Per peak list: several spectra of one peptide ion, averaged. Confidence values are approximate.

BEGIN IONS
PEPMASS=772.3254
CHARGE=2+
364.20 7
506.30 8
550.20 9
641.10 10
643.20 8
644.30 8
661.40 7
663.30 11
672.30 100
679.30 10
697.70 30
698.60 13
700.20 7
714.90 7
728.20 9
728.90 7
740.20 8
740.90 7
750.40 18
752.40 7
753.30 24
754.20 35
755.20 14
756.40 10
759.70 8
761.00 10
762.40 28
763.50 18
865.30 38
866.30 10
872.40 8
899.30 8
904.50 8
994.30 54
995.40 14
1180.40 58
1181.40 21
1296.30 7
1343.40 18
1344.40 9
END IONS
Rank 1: SLYWEDEDEETK, 0.99
Mods: none
Calculated monoisotopic mass: 1542.6362 Da
Bonds covered: 8 of 11
Order taken from the database: E7-D8, T11-K12
Peak assignments:
506.30	y4
750.40	y6
865.30	y7
994.30	y8
1180.40	y9
1343.40	y10
672.30	y10(2+)
728.90	y11(2+)
364.20	b3
550.20	b4
679.30	b5
1296.30	b10
663.30	y10-H2O(2+)
661.40	b5-H2O
866.30	y7 M+1
995.40	y8 M+1
1181.40	y9 M+1
1344.40	y10 M+1

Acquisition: Sample: Rattus norvegicus. Fragmentation by CID. The fragment scans are low resolution (about ±0.5 m/z).